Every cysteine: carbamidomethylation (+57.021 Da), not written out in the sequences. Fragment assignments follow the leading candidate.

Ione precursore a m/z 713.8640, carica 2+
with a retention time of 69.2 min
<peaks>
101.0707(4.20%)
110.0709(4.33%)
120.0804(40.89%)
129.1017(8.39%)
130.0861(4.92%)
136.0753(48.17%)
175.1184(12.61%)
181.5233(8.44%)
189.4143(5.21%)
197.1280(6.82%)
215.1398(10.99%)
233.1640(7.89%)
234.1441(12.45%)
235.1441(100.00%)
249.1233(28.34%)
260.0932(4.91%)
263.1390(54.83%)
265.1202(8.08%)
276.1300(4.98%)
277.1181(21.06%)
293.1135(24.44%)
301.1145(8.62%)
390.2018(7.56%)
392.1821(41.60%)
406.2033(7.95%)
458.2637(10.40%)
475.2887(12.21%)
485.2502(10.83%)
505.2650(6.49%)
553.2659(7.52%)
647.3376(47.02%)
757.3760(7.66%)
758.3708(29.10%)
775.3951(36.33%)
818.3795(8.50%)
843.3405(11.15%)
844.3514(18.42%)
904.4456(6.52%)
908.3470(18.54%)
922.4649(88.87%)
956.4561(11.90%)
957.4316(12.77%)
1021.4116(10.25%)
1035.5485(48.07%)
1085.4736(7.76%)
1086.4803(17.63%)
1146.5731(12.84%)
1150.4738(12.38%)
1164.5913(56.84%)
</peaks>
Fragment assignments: 234.1441 [y2], 475.2887 [y4], 647.3376 [y6], 775.3951 [y7], 922.4649 [y8], 1035.5485 [y9], 1164.5913 [y10], 263.1390 [b2], 392.1821 [b3], 505.2650 [b4], 129.1017 [y1-H2O], 130.0861 [y1-NH3], 458.2637 [y4-NH3], 758.3708 [y7-NH3], 904.4456 [y8-H2O], 1146.5731 [y10-H2O], 235.1441 [a2], 265.1202 [int. YE-CO], 293.1135 [int. YE], 301.1145 [int. QGD], 390.2018 [int. ELF], 553.2659 [int. YELF], 101.0707 [Q immonium], 120.0804 [F immonium], 136.0753 [Y immonium]
Match: VYELFQGDQLSK
Match probability: 99%
Mods: none; Calculated monoisotopic mass: 1425.7140 Da; Bond coverage: 7 of 11; Residues the ladder does not order: V1-Y2, G7-D8, Q9-L10, S11-K12

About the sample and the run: Taxonomy: Toxoplasma gondii ME49. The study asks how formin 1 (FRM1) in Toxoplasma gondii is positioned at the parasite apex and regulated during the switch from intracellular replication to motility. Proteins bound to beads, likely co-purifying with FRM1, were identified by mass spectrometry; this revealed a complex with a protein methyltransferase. Conditions of this sample: strain: ME49; extract: in-gel tryptic digest. Proteins were proteolysed with trypsin. Instrument used: Orbitrap Eclipse.